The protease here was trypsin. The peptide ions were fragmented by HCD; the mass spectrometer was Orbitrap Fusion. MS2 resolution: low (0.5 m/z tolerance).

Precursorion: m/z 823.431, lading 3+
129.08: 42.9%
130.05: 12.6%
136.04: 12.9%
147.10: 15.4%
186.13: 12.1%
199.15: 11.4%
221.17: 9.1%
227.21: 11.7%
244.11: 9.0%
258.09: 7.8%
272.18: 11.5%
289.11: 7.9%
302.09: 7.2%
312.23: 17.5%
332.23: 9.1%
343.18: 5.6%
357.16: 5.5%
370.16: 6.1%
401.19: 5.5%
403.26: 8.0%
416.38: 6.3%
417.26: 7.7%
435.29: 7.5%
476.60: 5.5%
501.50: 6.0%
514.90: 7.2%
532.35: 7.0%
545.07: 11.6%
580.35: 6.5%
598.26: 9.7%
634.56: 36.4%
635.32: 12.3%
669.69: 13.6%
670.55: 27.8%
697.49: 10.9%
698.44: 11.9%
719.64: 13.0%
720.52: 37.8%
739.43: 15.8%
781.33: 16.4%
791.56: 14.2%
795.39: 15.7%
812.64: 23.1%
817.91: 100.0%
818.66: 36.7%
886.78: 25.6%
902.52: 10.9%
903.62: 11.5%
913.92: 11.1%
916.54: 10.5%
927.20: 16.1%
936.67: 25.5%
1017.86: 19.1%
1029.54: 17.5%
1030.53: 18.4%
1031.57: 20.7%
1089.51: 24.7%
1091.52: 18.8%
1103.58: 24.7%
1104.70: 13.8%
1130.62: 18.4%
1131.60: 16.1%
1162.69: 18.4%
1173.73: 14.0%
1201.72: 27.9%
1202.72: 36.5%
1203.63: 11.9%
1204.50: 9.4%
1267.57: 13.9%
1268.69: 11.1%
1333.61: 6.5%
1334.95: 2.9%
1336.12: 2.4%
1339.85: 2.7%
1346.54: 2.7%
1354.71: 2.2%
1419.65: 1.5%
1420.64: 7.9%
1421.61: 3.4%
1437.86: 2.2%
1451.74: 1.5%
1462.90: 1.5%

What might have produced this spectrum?
  RTELFIAAEGIHTGQFVYCGKK 99%

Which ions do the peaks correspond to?
129.08,a1 or y1-H2O
136.04,Imm-Y
147.10,y1
258.09,b2
332.23,y3
370.16,b3-NH3
416.38,b7^2
417.26,y4-H2O
435.29,y4
545.07,b10^2
580.35,y5-H2O
598.26,y5
634.56,y11^2
697.49,y6
719.64,y13^2
720.52,b13^2
886.78,b16^2
902.52,b8
927.20,b17-H2O^2
1017.86,b18^2
1029.54,y9
1031.57,b9
1130.62,y10
1131.60,y10+i
1201.72,b11
1267.57,y11
1268.69,y11+i
1420.64,y13-NH3
1421.61,y13-NH3+i
1437.86,y13

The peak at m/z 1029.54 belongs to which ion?
m/z 1029.54 corresponds to y9, i.e. the last 9 residues (GQFVYCGKK), charge 1+.

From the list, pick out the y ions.
y1, y3, y4, y5, y6, y9, y10, y11 and y13.

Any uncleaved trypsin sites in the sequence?
missed=2; after R1 and K21.

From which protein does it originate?
Large ribosomal subunit protein uL2 (Rpl8, P62918), residues 72 to 93; the same sequence is also encoded elsewhere (other genes: 1).